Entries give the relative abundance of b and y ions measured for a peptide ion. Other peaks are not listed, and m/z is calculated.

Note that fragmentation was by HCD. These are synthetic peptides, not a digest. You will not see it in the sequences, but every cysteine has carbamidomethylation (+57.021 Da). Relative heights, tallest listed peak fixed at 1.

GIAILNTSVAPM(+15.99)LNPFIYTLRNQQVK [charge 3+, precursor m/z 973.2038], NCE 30
147.113=0.03 = y1
171.113=0.26 = b2
242.150=1.00 = b3
246.181=0.06 = y2
355.234=0.56 = b4
374.240=0.03 = y3
468.318=0.08 = b5
502.298=0.02 = y4
575.322=0.01 = y9^2+
582.361=0.01 = b6
616.341=0.03 = y5
683.409=0.04 = b7
753.925=0.11 = y12^2+
770.441=0.01 = b8
772.442=0.05 = y6
810.946=0.05 = y13^2+
867.489=0.06 = y14^2+
885.526=0.05 = y7
940.546=0.03 = b10
941.006=0.03 = y15^2+
986.574=0.10 = y8
989.533=0.78 = y16^2+
1025.051=0.42 = y17^2+
1074.585=0.13 = y18^2+
1118.101=0.15 = y19^2+
1149.637=0.18 = y9
1151.635=0.04 = b21^2+
1168.625=0.13 = y20^2+
1184.634=0.03 = b12
1225.647=0.17 = y21^2+
1262.722=0.08 = y10
1282.189=0.12 = y22^2+
1409.790=0.02 = y11
1506.843=0.31 = y12
1508.814=0.07 = b15
1620.886=0.05 = y13

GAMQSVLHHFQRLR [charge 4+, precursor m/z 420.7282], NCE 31
129.066=0.15 = b2
175.119=0.15 = y1
260.106=0.15 = b3
286.168=0.02 = y6^3+
288.203=0.03 = y2
331.854=0.15 = y7^3+
360.219=0.09 = y5^2+
369.549=0.12 = y8^3+
402.572=0.05 = y9^3+
428.749=0.53 = y6^2+
431.583=0.14 = y10^3+
497.278=0.62 = y7^2+
553.820=0.62 = y8^2+
572.363=0.01 = y4
603.354=0.31 = y9^2+
646.870=1.00 = y10^2+
710.900=0.33 = y11^2+
719.431=0.05 = y5
856.490=0.04 = y6

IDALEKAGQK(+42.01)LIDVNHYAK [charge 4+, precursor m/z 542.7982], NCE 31
147.113=0.32 = y1
218.150=0.05 = y2
229.118=0.90 = b2
300.155=0.44 = b3
366.195=0.07 = y6^2+
381.213=0.06 = y3
413.239=0.06 = b4
423.709=0.16 = y7^2+
480.251=0.24 = y8^2+
500.272=0.05 = y13^3+
518.272=0.19 = y4
536.793=0.05 = y9^2+
542.970=0.22 = y14^3+
585.984=0.15 = y15^3+
621.846=0.16 = y10^2+
623.679=0.08 = y16^3+
632.315=0.28 = y5
647.358=0.34 = y17^3+
685.701=0.22 = y18^3+
714.386=0.07 = y12^2+
731.383=0.28 = y6
749.904=0.16 = y13^2+
813.952=0.27 = y14^2+
846.410=1.00 = y7
878.473=0.39 = y15^2+
935.015=0.24 = y16^2+
959.495=0.96 = y8
1072.579=0.37 = y9
1242.684=0.05 = y10

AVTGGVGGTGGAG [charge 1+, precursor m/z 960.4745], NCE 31
261.119=0.15 = y4
362.167=0.21 = y5
386.203=0.78 = b5
419.188=0.22 = y6
476.210=1.00 = y7
485.272=0.39 = b6
542.293=0.17 = b7
575.278=0.26 = y8
599.315=0.20 = b8
632.300=0.26 = y9
689.321=0.32 = y10
700.362=0.23 = b9
790.369=0.34 = y11
814.405=0.18 = b11
885.442=0.18 = b12

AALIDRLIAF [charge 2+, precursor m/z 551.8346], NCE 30
143.081=0.26 = b2
166.086=1.00 = y1
237.123=0.92 = y2
256.166=0.43 = b3
369.250=0.05 = b4
377.235=0.04 = b7^2+
619.393=0.09 = y5
640.378=0.14 = b6
734.420=0.78 = y6
753.462=0.60 = b7
847.504=1.00 = y7
866.546=0.96 = b8
937.583=0.41 = b9
960.588=0.45 = y8
1031.625=0.05 = y9

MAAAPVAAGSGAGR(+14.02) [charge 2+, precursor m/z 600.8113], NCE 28
203.085=0.12 = b2
274.122=0.44 = b3
345.159=0.13 = b4
374.215=0.02 = y4
428.735=0.34 = y10^2+
442.212=0.02 = b5
461.247=0.03 = y5
464.254=0.05 = y11^2+
518.268=0.14 = y6
541.280=0.03 = b6
589.305=0.13 = y7
612.317=0.02 = b7
660.342=0.23 = y8
759.411=0.07 = y9
856.464=1.00 = y10
927.501=0.06 = y11
998.538=0.07 = y12
1069.575=0.02 = y13

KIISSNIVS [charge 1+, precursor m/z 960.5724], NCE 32
242.186=0.08 = b2
355.270=0.30 = b3
442.302=0.13 = b4
529.334=0.18 = b5
643.377=0.52 = b6
756.461=1.00 = b7
855.530=0.75 = b8

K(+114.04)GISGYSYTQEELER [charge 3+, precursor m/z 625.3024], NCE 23
175.119=0.13 = y1
300.167=0.03 = b2
304.162=0.18 = y2
338.169=0.03 = y5^2+
402.198=0.14 = y6^2+
404.203=0.11 = b7^2+
413.251=0.12 = b3
417.246=0.24 = y3
452.722=0.45 = y7^2+
485.735=0.12 = b8^2+
500.283=0.07 = b4
534.254=0.22 = y8^2+
536.259=0.40 = b9^2+
546.288=0.48 = y4
557.304=0.09 = b5
577.770=0.09 = y9^2+
600.288=0.20 = b10^2+
659.302=0.03 = y10^2+
664.810=0.18 = b11^2+
675.331=1.00 = y5
720.367=0.45 = b6
729.331=0.11 = b12^2+
785.873=0.05 = b13^2+
803.389=0.95 = y6
807.400=0.68 = b7
850.394=0.02 = b14^2+
904.437=0.91 = y7
970.463=0.54 = b8
1067.500=0.13 = y8
1071.510=0.15 = b9
1154.532=0.06 = y9
1199.569=0.05 = b10

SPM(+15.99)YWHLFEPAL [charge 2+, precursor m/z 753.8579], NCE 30
132.102=0.06 = y1
185.092=0.03 = b2
203.139=0.17 = y2
300.192=1.00 = y3
332.127=0.04 = b3
409.668=0.04 = b6^2+
429.234=0.03 = y4
466.210=0.09 = b7^2+
495.191=0.05 = b4
539.744=0.03 = b8^2+
604.266=0.13 = b9^2+
652.792=0.14 = b10^2+
681.270=0.03 = b5
688.311=0.05 = b11^2+
710.342=0.02 = y11^2+
818.329=0.12 = b6
826.446=0.04 = y7
931.413=0.12 = b7
1078.481=0.11 = b8
1207.524=0.35 = b9
1322.624=0.02 = y10

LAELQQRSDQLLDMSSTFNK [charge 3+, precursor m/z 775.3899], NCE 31
147.113=0.50 = y1
185.128=1.00 = b2
261.156=0.35 = y2
314.171=0.65 = b3
408.224=0.31 = y3
427.255=0.12 = b4
509.272=0.19 = y4
521.270=0.15 = b9^2+
585.299=0.46 = b10^2+
596.304=0.27 = y5
641.841=0.12 = b11^2+
683.336=0.50 = y6
743.348=0.08 = y13^2+
814.376=0.50 = y7
821.399=0.12 = y14^2+
885.428=0.23 = y15^2+
929.403=0.88 = y8
949.457=0.35 = y16^2+
1005.999=0.35 = y17^2+
1041.532=0.38 = b9
1042.487=0.62 = y9
1070.521=0.31 = y18^2+
1106.039=0.23 = y19^2+
1155.571=0.15 = y10
1169.591=0.38 = b10
1282.675=0.15 = b11
1283.630=0.08 = y11

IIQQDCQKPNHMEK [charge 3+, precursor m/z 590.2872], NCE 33
147.113=0.13 = y1
227.175=0.33 = b2
276.155=0.11 = y2
355.234=0.07 = b3
378.179=0.04 = y6^2+
407.196=0.18 = y3
442.226=0.02 = y7^2+
544.255=0.11 = y4
586.271=0.18 = y9^2+
643.784=0.29 = y10^2+
658.298=0.04 = y5
707.814=0.47 = y11^2+
755.350=0.91 = y6
771.843=1.00 = y12^2+
811.874=0.04 = b13^2+
828.385=0.62 = y13^2+
883.445=0.16 = y7
1011.504=0.04 = y8
1171.535=0.11 = y9
1286.562=0.16 = y10

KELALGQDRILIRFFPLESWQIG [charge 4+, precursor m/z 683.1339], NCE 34
159.095=1.00 = Imm-W
189.123=0.39 = y2
258.145=0.04 = b2
317.182=0.02 = y3
371.229=0.03 = b3
442.266=0.02 = b4
555.350=0.02 = b5
601.021=0.04 = b15^3+
633.372=0.02 = b16^3+
671.067=0.06 = b17^3+
714.081=0.23 = b18^3+
743.091=0.28 = b19^3+
805.118=0.06 = b20^3+
847.804=0.05 = b21^3+
885.499=0.01 = b22^3+
901.028=0.02 = b15^2+
1006.096=0.02 = b17^2+
1070.618=0.09 = b18^2+
1114.134=0.13 = b19^2+
1207.173=0.12 = b20^2+

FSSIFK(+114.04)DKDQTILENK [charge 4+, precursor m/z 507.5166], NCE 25
147.113=0.06 = y1
235.108=0.17 = b2
252.145=0.06 = y4^2+
261.156=0.22 = y2
308.687=0.03 = y5^2+
322.140=0.02 = b3
390.198=0.12 = y3
435.224=0.04 = b4
471.233=0.03 = b11^3+
503.282=1.00 = y4
569.309=0.02 = y13^3+
598.320=0.13 = y14^3+
616.366=0.24 = y5
627.330=0.14 = y15^3+
706.346=0.17 = b11^2+
717.414=0.08 = y6
723.383=0.04 = y11^2+
796.918=0.12 = y12^2+
845.473=0.04 = y7
853.460=0.03 = y13^2+

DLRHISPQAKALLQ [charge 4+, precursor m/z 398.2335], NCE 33
147.076=0.78 = y1
229.118=0.03 = b2
260.160=0.03 = y2
261.643=0.15 = b4^2+
318.185=0.22 = b5^2+
361.701=1.00 = b6^2+
385.219=0.18 = b3
406.563=0.12 = b11^3+
410.227=0.15 = b7^2+
444.258=0.12 = b12^3+
474.257=0.37 = b8^2+
478.282=0.10 = y9^2+
492.300=0.04 = y13^3+
509.775=0.27 = b9^2+
522.278=0.81 = b4
573.823=0.15 = b10^2+
609.341=0.39 = b11^2+
635.362=0.25 = b5
665.883=0.07 = b12^2+
722.394=0.48 = b6
947.506=0.06 = b8
1018.543=0.07 = b9